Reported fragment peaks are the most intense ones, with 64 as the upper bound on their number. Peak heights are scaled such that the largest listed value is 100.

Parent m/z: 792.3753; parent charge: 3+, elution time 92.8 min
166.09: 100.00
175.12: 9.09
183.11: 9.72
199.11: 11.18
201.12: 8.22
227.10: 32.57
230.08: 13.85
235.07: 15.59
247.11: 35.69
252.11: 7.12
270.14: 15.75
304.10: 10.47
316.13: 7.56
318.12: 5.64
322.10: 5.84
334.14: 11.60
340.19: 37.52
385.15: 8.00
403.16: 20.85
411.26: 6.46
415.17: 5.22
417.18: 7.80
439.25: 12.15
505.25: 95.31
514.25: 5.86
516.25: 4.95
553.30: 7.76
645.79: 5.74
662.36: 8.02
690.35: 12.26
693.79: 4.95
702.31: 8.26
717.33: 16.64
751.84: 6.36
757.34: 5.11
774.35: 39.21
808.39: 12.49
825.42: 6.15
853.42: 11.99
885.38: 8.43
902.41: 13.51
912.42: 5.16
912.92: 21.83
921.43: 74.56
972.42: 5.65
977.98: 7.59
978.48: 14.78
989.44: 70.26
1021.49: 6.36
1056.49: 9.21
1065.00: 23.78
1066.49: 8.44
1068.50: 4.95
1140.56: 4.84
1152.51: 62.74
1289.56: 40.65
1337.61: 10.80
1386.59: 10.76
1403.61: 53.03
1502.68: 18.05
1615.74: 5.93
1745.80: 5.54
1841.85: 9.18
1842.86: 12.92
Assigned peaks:
m/z 175.12: y1
m/z 505.25: y4
m/z 717.33: y6
m/z 774.35: y7
m/z 902.41: y8
m/z 989.44: y9
m/z 1152.51: y10
m/z 1289.56: y11
m/z 1403.61: y12
m/z 702.31: y12 2+
m/z 1502.68: y13
m/z 751.84: y13 2+
m/z 808.39: y14 2+
m/z 1841.85: y16
m/z 921.43: y16 2+
m/z 977.98: y17 2+
m/z 1021.49: y18 2+
m/z 1065.00: y19 2+
m/z 247.11: b2
m/z 334.14: b3
m/z 318.12: y2-NH3
m/z 885.38: y8-NH3
m/z 972.42: y9-NH3
m/z 693.79: y12-NH3 2+
m/z 912.42: y16-H2O 2+
m/z 912.92: y16-NH3 2+
m/z 1056.49: y19-NH3 2+
m/z 183.11: b2-CH4SO
m/z 270.14: b3-CH4SO
m/z 316.13: b3-H2O
m/z 403.16: b4-H2O
m/z 516.25: b5-H2O
m/z 199.11: int. PE-CO
m/z 201.12: int. SL
m/z 227.10: int. PE
m/z 235.07: int. M(ox)S
m/z 252.11: int. NH
m/z 304.10: int. M(ox)SS-H2O
m/z 322.10: int. M(ox)SS
m/z 340.19: int. LPE
m/z 415.17: int. NHY
m/z 439.25: int. PELV
m/z 553.30: int. PELVN
m/z 690.35: int. PELVNH
m/z 978.48: y17 2+ M+1
m/z 1842.86: y16 M+1
Rank 1: VM(ox)SSLPELVNHYSQGPDGLC(cam)R
Estimated confidence: 99%
Formula: C100H159N29O34S2
Error: -0.2 ppm
Cleavages seen: 15 of 20
From protein: Tyrosine-protein kinase (MEDL_6393, A0A8S3Q462)
Precursor neutral mass: 2374.104 Da

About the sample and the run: Species sampled: Mytilus edulis. Conditions of this sample: material: digestive gland mitochondria; extract: phosphoprotein enrichment; treatment: normoxic control. The proteins underwent trypsin digestion. Which instrument? Q Exactive.